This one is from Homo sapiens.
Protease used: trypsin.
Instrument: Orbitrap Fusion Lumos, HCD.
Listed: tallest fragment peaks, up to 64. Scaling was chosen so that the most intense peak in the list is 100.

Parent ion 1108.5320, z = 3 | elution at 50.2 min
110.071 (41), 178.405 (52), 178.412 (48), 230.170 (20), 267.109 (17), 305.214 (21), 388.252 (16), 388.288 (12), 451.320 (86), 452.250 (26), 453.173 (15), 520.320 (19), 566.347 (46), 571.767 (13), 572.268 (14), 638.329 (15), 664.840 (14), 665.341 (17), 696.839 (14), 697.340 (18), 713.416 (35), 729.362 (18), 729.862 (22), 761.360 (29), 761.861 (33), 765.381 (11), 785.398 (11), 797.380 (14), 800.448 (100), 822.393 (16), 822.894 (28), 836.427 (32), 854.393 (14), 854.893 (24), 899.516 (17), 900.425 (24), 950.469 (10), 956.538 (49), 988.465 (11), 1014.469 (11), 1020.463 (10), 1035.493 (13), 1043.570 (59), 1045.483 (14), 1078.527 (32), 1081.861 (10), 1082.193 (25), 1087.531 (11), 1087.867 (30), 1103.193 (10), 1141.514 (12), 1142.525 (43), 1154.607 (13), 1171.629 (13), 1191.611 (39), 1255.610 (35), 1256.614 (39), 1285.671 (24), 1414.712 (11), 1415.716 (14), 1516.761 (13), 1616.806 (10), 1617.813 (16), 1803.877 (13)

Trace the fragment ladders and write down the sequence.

Precursor m/z 1108.5320 at 3+ works out to 3322.574 Da neutral mass.

y fragments, read from the C-terminus, starting with one water and one proton (19.018):
y1 451.320: +432.302 = K(+304.21)
y2 566.347: +115.027 = D
y3 713.416: +147.069 = F
y4 800.448: +87.032 = S
y5 899.516: +99.068 = V
y6 956.538: +57.022 = G
y7 1043.570: +87.032 = S
y8 1171.629: +128.059 = Q
y9 1285.671: +114.042 = N
y10 1414.712: +129.041 = E
y12 1616.806: +202.094 = a gap that fits A + M, or T + T (order open)
Last y ion to MH+: 1706.78 = a gap (residues unknown)

b series (read from the N-terminus; start 1.007, a proton):
b1 452.250: +451.243 = M(+15.99) with the terminal +304.21
b2 638.329: +186.079 = W
b3 785.398: +147.069 = F
b4 900.425: +115.027 = D
b5 1014.469: +114.044 = N
b6 1142.525: +128.056 = Q
b7 1255.610: +113.085 = L/I

Given the precursor mass, the b ion at 1255.610 and the y ion at 1616.806 break bonds that are 452.17 apart: a gap (residues unknown)

Reading, N- to C-terminus: [+304.2071]-M[+15.9949]WFDNQL[452.17 Da][202.094 Da]ENQSGVSFDK[+304.2071] (unresolved stretches are given as masses). L stands for leucine or isoleucine, which have the same mass.

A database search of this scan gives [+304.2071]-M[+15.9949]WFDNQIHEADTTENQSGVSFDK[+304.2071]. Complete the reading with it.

The gap of 452.17 is HEAD, calculated 452.166.
The gap of 202.094 is TT, calculated 202.095.
The peptide's calculated mass is 3322.570 Da.

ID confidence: firm
Annotated peaks: 110.07 (immonium H); 267.11 (internal HE); 305.21 (tag ion); 451.32 (y1); 452.25 (b1); 453.17 (internal HEAD); 566.35 (y2); 638.33 (b2); 696.84 (b8 2+); 697.34 (b8 2+ iso1); 713.42 (y3); 761.36 (b9 2+); 761.86 (b9 2+ iso1); 785.40 (b3); 800.45 (y4); 836.43 (b4-CH4SO); 854.39 (b11 2+); 854.89 (b11 2+ iso1); 899.52 (y5); 900.43 (b4); 950.47 (b5-CH4SO); 956.54 (y6); 1014.47 (b5); 1043.57 (y7); 1078.53 (b6-CH4SO); 1142.53 (b6); 1154.61 (y8-NH3); 1171.63 (y8); 1191.61 (b7-CH4SO); 1255.61 (b7); 1256.61 (b7 iso1); 1285.67 (y9); 1414.71 (y10); 1415.72 (y10 iso1); 1616.81 (y12); 1617.81 (y12 iso1)